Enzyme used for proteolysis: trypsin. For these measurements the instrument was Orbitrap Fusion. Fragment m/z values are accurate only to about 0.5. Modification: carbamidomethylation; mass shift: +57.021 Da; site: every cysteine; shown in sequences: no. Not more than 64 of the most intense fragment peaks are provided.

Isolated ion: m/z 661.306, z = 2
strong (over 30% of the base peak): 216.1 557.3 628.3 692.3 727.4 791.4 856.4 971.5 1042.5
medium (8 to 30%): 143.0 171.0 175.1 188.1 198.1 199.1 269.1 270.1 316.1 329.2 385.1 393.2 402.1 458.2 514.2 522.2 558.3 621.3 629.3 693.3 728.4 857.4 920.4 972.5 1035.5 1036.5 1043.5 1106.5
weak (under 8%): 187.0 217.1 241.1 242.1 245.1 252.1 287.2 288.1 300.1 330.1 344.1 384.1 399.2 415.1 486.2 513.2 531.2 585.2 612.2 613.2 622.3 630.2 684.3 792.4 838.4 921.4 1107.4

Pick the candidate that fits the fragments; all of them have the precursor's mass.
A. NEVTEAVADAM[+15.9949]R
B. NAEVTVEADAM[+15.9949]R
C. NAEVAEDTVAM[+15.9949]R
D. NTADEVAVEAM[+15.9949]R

Option D: NTADEVAVEAM[+15.9949]R. Matched b and y ions per candidate: 2 for A, 2 for B, 2 for C and 14 for D.

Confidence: 0.99
Peak labels: 175.1 = y1 | 188.1 = a2 | 198.1 = b2-H2O | 199.1 = b2-NH3 | 216.1 = b2 | 269.1 = b3-H2O | 270.1 = b3-NH3 | 287.2 = b3 | 384.1 = b4-H2O | 385.1 = b4-NH3 | 393.2 = y3 | 402.1 = b4 | 513.2 = b5-H2O | 514.2 = b5-NH3 | 522.2 = y4 | 531.2 = b5 | 612.2 = b6-H2O | 613.2 = b6-NH3 | 621.3 = y5 | 622.3 = y5 isotope | 630.2 = b6 | 684.3 = b7-NH3 | 692.3 = y6 | 693.3 = y6 isotope | 791.4 = y7 | 792.4 = y7 isotope | 920.4 = y8 | 921.4 = y8 isotope | 1035.5 = y9 | 1036.5 = y9 isotope | 1106.5 = y10 | 1107.4 = y10 isotope